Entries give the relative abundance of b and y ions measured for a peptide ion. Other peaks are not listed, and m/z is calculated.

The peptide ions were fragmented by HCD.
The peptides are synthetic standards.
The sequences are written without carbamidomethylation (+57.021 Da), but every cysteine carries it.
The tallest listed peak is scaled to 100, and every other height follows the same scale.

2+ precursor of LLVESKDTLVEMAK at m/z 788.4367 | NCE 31
147.113/24 <y1>
218.150/25 <y2>
227.175/100 <b2>
326.244/20 <b3>
349.190/23 <y3>
455.286/9 <b4>
478.233/22 <y4>
517.781/3 <y9^2+>
542.318/3 <b5>
561.297/18 <y10^2+>
577.301/15 <y5>
614.345/6 <b11^2+>
625.818/18 <y11^2+>
690.385/7 <y6>
731.895/24 <y13^2+>
785.440/8 <b7>
791.433/19 <y7>
886.488/7 <b8>
906.460/35 <y8>
999.572/9 <b9>
1034.555/21 <y9>
1098.641/7 <b10>
1121.587/48 <y10>
1227.683/9 <b11>
1250.630/41 <y11>
1358.724/2 <b12>
1429.761/2 <b13>
1462.782/2 <y13>

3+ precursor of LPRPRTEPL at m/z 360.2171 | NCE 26
132.102/1 <y1>
211.144/1 <b2>
229.155/4 <y2>
310.703/1 <b5^2+>
361.227/3 <b6^2+>
367.245/1 <b3>
425.748/100 <b7^2+>
434.754/2 <y7^2+>
474.275/64 <b8^2+>
483.280/50 <y8^2+>
712.399/1 <y6>

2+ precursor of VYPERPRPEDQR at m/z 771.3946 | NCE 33
175.119/10 <y1>
303.178/100 <y2>
418.204/11 <y3>
527.281/14 <y8^2+>
562.796/2 <b9^2+>
620.309/17 <b10^2+>
640.329/8 <y10^2+>
644.300/8 <y5>
645.336/6 <b5>
684.339/12 <b11^2+>
897.454/4 <y7>
898.489/4 <b7>
1124.585/8 <b9>
1239.612/26 <b10>